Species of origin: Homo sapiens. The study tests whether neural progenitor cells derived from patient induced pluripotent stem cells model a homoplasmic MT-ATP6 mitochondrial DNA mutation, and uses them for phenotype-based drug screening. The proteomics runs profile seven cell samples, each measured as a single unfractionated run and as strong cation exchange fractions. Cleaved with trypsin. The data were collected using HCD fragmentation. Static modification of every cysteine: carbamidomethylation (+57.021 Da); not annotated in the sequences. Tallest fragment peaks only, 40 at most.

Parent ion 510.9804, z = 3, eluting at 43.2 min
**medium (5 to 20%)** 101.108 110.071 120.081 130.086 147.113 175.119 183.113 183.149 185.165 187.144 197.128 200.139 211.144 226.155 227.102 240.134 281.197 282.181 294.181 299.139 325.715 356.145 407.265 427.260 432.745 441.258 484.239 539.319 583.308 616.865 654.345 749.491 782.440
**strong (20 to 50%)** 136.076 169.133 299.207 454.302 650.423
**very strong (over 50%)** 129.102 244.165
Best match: KAVPEEKVPVPIPK
ID confidence: 99%
Mods: none
Elemental formula: C72H123N17O19
Calculated mass: 1529.9181 Da
Explained intensity: 87%
Backbone bonds with an ion: 8 of 13
Source protein: Titin (TTN, Q8WZ42)
Residues: 10744-10757
Protein's organism: Homo sapiens
Measured neutral mass: 1529.919 Da
Residues whose order the peaks leave open: K1-A2, P4-E6, P9-V10, P11-I12
Interpreted peaks:
ion	m/z
y1	147.113
y2	244.165
y4	454.302
y6	650.423
y6^2	325.715
y7	749.491
y11^2	616.865
b2	200.139
b3	299.207
b6	654.345
b7	782.440
b8^2	441.258
b10^2	539.319
y1-H2O	129.102
y1-NH3	130.086
y2-H2O	226.155
b2-NH3	183.113
b3-H2O	281.197
b3-NH3	282.181
b8-NH3^2	432.745
a1	101.108
internal VP-CO	169.133
internal PI-CO	183.149
internal VP	197.128
internal PI	211.144
internal PE	227.102
internal PVP	294.181
internal PEE	356.145
internal PVPI	407.265
internal PEEK	484.239
internal PEEKV	583.308